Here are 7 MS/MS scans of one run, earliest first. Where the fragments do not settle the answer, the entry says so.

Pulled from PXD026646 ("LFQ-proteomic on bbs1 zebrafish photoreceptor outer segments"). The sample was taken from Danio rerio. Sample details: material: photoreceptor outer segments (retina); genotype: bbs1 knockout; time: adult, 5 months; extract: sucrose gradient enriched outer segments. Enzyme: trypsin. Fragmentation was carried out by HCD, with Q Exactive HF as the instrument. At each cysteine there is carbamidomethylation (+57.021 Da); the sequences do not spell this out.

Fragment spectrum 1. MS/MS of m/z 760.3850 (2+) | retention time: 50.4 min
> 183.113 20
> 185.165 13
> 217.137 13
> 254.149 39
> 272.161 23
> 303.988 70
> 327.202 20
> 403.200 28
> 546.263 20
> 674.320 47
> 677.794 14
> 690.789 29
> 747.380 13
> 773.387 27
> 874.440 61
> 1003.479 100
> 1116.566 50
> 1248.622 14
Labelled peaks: [(546.263, "y4"), (674.320, "y5 +Q"), (773.387, "y6 +V"), (874.440, "y7 +T"), (1003.479, "y8 +E"), (1116.566, "y9 +I"), (272.161, "b3 +LSA"), (403.200, "b4 +M"), (183.113, "b2-H2O"), (254.149, "b3-H2O")]
Proposed peptides:
- LSAMIETVQENQR picked at isotope +1 | secure
Molecular formula: C62H107N19O23S
Bond coverage: 7 of 12
Species: Danio rerio
Observed mass: 1518.755 Da (M+1 peak)

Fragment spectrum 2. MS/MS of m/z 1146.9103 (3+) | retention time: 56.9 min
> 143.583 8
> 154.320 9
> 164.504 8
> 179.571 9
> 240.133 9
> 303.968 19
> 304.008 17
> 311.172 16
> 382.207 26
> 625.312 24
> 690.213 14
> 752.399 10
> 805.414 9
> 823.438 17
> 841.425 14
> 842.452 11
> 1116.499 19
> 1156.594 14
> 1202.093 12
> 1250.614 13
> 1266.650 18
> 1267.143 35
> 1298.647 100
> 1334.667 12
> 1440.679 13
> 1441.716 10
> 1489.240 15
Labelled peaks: [(625.312, "y5"), (1116.499, "y10"), (1440.679, "y13 +PQV"), (1298.647, "y26^2"), (1489.240, "y31^2"), (841.425, "b10"), (752.399, "b9-H2O"), (823.438, "b10-H2O"), (240.133, "internal APA"), (311.172, "internal APAA"), (382.207, "internal QVPG")]
Proposed peptides:
- ITSSAPAAAAPPPPATPTSAPAAPQVPGSSYPPHM[Oxidation]K picked at isotope +2 | uncertain
Observed mass: 3437.709 Da (M+2 peak)

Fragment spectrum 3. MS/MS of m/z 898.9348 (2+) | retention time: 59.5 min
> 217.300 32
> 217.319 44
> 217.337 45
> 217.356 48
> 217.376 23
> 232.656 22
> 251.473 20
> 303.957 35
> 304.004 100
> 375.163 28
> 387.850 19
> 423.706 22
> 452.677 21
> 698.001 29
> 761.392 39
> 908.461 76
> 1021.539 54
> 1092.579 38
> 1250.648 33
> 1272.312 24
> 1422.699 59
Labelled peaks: [(761.392, "y8"), (908.461, "y9 +F"), (1021.539, "y10 +I"), (1092.579, "y11 +A"), (1250.648, "y13 +GT"), (1422.699, "y15 +GN[Deamidated]"), (375.163, "b3 +NPY")]
Proposed peptides:
- NPYGN[Deamidated]GTAIFTTNGAAAR | probable
Molecular formula: C77H117N23O27
Bond coverage: 6 of 17
Species: Danio rerio
Observed mass: 1795.855 Da

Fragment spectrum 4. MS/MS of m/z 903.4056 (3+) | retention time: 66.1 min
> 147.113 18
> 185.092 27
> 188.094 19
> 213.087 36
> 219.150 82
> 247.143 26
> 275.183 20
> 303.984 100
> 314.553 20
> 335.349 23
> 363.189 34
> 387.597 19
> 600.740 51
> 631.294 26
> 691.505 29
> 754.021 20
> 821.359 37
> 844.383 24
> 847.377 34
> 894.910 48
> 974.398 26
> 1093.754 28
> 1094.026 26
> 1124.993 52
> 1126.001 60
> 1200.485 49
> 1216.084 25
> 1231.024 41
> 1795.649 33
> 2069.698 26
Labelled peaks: [(974.398, "y8"), (1200.485, "y10 +PE"), (600.740, "y10^2"), (1124.993, "y20^2"), (1231.024, "y22^2 +PD"), (247.143, "b2 +FV"), (219.150, "a2")]
Proposed peptides:
- FVPDPSLLDHGQSNPEDADM[Oxidation]YSTR picked at isotope +1 | uncertain
Observed mass: 2707.195 Da (M+1 peak)

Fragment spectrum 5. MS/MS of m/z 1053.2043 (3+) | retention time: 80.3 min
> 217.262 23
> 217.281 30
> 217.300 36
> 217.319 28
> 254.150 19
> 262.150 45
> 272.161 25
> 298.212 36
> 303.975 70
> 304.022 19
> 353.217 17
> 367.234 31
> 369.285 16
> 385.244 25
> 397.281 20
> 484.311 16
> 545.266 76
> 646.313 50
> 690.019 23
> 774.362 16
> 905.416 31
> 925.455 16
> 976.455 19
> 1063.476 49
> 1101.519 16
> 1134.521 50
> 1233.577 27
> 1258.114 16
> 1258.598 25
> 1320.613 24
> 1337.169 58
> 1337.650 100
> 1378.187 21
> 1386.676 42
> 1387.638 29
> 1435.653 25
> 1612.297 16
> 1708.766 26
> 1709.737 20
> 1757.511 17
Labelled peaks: [(1101.519, "y19^2"), (1258.114, "y22^2 +ALE"), (1337.169, "y24^2 +GT"), (1386.676, "y25^2 +V"), (272.161, "b3 +GLT"), (385.244, "b4 +I"), (484.311, "b5 +V"), (1378.187, "y25-NH3^2"), (254.150, "b3-H2O"), (367.234, "b4-H2O")]
Proposed peptides:
- GLTIVGTALEGTYLENHDQGQQAEQSLRK picked at isotope +1 | uncertain
Observed mass: 3156.591 Da (M+1 peak)

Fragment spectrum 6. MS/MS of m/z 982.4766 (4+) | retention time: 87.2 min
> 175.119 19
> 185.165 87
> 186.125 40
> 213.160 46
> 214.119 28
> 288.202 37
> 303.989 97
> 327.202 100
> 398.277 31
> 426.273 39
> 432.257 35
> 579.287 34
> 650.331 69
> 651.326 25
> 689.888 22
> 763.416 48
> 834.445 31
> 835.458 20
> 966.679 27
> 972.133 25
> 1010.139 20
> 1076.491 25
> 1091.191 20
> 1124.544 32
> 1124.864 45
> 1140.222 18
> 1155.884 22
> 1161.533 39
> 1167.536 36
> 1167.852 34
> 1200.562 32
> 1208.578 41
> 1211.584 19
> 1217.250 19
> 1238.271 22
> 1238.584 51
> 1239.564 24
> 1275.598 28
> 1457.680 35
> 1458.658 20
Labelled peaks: [(175.119, "y1 +R"), (432.257, "y4 +GIS"), (579.287, "y5 +M[Oxidation]"), (650.331, "y6 +A"), (763.416, "y7 +L"), (834.445, "y8 +A"), (1211.584, "y11 +DDF"), (1208.578, "y21^2"), (213.160, "b2 +LV"), (327.202, "b3 +N"), (426.273, "b4 +V"), (185.165, "a2"), (398.277, "a4"), (186.125, "internal VN-CO"), (214.119, "internal VN")]
Proposed peptides:
- LVNVQTEDLPEGVDPTRKEDYLSDDDFALAM[Oxidation]GISR picked at isotope +2 | probable
Molecular formula: C168H266N44O62S
Bond coverage: 11 of 34
Species: Danio rerio
Observed mass: 3925.877 Da (M+2 peak)

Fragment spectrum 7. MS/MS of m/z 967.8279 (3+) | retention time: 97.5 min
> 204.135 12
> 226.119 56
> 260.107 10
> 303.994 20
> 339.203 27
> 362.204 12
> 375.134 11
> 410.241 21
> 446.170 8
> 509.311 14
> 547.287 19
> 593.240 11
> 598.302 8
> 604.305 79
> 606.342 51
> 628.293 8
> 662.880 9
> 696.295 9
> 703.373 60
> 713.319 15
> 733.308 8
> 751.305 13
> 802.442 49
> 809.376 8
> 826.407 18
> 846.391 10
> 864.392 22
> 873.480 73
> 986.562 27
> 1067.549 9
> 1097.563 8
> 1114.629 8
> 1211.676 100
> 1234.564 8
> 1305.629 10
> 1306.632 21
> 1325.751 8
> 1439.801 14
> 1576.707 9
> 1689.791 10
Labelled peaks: [(204.135, "y2 +GK"), (362.204, "y4 +SA"), (547.287, "y6 +GQ"), (604.305, "y7 +G"), (703.373, "y8 +V"), (802.442, "y9 +V"), (873.480, "y10 +A"), (986.562, "y11 +I"), (1114.629, "y12 +Q"), (1211.676, "y13 +P"), (606.342, "y13^2"), (662.880, "y14^2 +L"), (1439.801, "y15 +D"), (260.107, "b2 +MQ"), (375.134, "b3 +D"), (446.170, "b4 +A"), (593.240, "b5 +F"), (751.305, "b7 +SA"), (864.392, "b8 +I"), (1234.564, "b12"), (1576.707, "b15 +NLD"), (1689.791, "b16 +L"), (846.391, "b8-H2O"), (226.119, "internal PQ"), (339.203, "internal LPQ"), (410.241, "internal PQIA"), (509.311, "internal PQIAV")]
Proposed peptides:
- MQDAFSAIGQNANLDLPQIAVVGGQSAGK picked at isotope +1 | secure
Molecular formula: C124H202N36O42S
Bond coverage: 19 of 28
Observed mass: 2900.462 Da (M+1 peak)